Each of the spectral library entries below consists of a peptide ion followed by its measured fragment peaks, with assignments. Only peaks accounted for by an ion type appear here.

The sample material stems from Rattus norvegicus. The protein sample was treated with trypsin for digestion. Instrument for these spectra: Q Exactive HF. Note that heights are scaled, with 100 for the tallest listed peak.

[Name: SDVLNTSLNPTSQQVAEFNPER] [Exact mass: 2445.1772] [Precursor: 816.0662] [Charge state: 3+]
• 120.081 → 4 [Imm-F]
• 171.113 → 7 [internal-VA]
• 173.129 → 2 [internal-SL-CO]
• 175.071 → 3 [a2]
• 175.119 → 12 [y1]
• 181.097 → 2 [internal-PT-H2O]
• 183.113 → 2 [internal-SL-H2O]
• 198.087 → 2 [internal-NT-H2O]
• 199.108 → 5 [internal-PT]
• 200.139 → 3 [internal-LN-CO]
• 201.087 → 2 [internal-AE]
• 201.123 → 2 [internal-SL]
• 203.066 → 9 [b2]
• 212.103 → 3 [internal-NP]
• 216.098 → 13 [internal-NT]
• 227.103 → 2 [internal-PE]
• 228.134 → 6 [internal-LN]
• 257.124 → 3 [internal-QQ]
• 274.140 → 2 [a3]
• 302.135 → 28 [b3]
• 311.172 → 2 [internal-LNT-H2O]
• 329.182 → 2 [internal-LNT]
• 344.157 → 3 [internal-SQQ]
• 384.189 → 12 [y3-NH3]
• 387.223 → 2 [a4]
• 396.188 → 2 [y6(2+)]
• 401.215 → 18 [y3]
• 414.198 → 5 [internal-PTSQ]
• 415.215 → 7 [b4]
• 498.231 → 5 [y4-NH3]
• 515.258 → 13 [y4]
• 529.260 → 5 [b5]
• 542.257 → 9 [internal-PTSQQ]
• 545.268 → 2 [y9(2+)]
• 612.300 → 2 [b6-H2O]
• 613.284 → 2 [b6-NH3]
• 630.310 → 4 [b6]
• 641.327 → 4 [internal-PTSQQV]
• 662.326 → 31 [y5]
• 699.332 → 3 [b7-H2O]
• 700.312 → 2 [b7-NH3]
• 717.341 → 2 [b7]
• 773.359 → 3 [y6-H2O]
• 791.369 → 32 [y6]
• 812.417 → 4 [b8-H2O]
• 813.406 → 3 [b8-NH3]
• 830.428 → 2 [b8]
• 845.379 → 2 [y7-NH3]
• 862.406 → 100 [y7]
• 926.461 → 3 [b9-H2O]
• 927.443 → 5 [b9-NH3]
• 944.466 → 4 [b9]
• 961.474 → 48 [y8]
• 1071.520 → 4 [y9-H2O]
• 1072.508 → 8 [y9-NH3]
• 1089.533 → 26 [y9]
• 1199.582 → 3 [y10-H2O]
• 1200.564 → 5 [y10-NH3]
• 1217.592 → 10 [y10]
• 1287.598 → 4 [y11-NH3]
• 1304.624 → 20 [y11]
• 1405.672 → 5 [y12]
• 1484.715 → 2 [y13-H2O]
• 1502.724 → 21 [y13]
• 1616.767 → 3 [y14]
Assignment confidence: 0.99